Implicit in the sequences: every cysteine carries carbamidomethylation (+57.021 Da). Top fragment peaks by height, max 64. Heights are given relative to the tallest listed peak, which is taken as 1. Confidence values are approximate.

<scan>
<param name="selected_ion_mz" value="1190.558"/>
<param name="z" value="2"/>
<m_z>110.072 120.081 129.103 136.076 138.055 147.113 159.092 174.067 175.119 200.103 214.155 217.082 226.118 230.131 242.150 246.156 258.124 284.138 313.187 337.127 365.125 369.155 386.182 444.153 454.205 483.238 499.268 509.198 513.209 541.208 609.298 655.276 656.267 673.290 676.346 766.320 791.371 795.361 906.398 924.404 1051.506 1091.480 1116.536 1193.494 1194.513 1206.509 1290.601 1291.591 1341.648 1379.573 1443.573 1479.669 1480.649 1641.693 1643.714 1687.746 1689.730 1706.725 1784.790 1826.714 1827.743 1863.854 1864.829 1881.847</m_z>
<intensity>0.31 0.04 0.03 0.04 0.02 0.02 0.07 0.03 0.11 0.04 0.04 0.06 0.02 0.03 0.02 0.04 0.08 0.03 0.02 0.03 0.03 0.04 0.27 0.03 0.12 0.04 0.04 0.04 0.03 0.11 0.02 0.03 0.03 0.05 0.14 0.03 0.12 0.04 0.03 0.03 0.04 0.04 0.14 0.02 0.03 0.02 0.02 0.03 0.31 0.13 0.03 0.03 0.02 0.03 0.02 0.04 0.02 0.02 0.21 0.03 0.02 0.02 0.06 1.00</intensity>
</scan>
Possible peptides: {"WAQLPPGCEPQPLDDMLQER": 0.99}
Modifications: only the fixed ones
Elemental formula: C103H158N28O33S2
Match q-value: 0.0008
Protein match: Large subunit GTPase 1 homolog (LOC118272615, A0A9R0EML1)
Residues: 532-551
Taxon: Spodoptera frugiperda
Neutral mass: 2379.101 Da
Order taken from the database: W1-A2, G7-E9, P10-Q11, P12-L13, M16-E19
Interpreted peaks:
- 159.092: immonium W
- 175.119: y1
- 200.103: AQ internal
- 214.155: QL-CO internal
- 226.118: PQ internal
- 230.131: a2
- 242.150: QL internal
- 258.124: b2
- 313.187: AQL internal
- 369.155: b3-NH3
- 386.182: b3
- 444.153: PGCE internal
- 499.268: b4
- 541.208: PPGCE internal
- 676.346: y5
- 791.371: y6
- 906.398: y7
- 1116.536: y9
- 1341.648: y11
- 1687.746: y14
- 1784.790: y15
- 1863.854: y16-H2O
- 1864.829: y16-NH3
- 1881.847: y16

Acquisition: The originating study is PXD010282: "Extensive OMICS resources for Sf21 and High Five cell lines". Species listed for the study: Spodoptera frugiperda and Trichoplusia ni. The sample: strain: Sf21; material: cells; extract: tryptic peptides, high pH reversed-phase prefractionated; method: MaxQuant Andromeda peak list, HCD FTMS. Proteins were digested with trypsin. Multiply charged fragments may be listed at their singly charged m/z, since the data were charge-deconvoluted.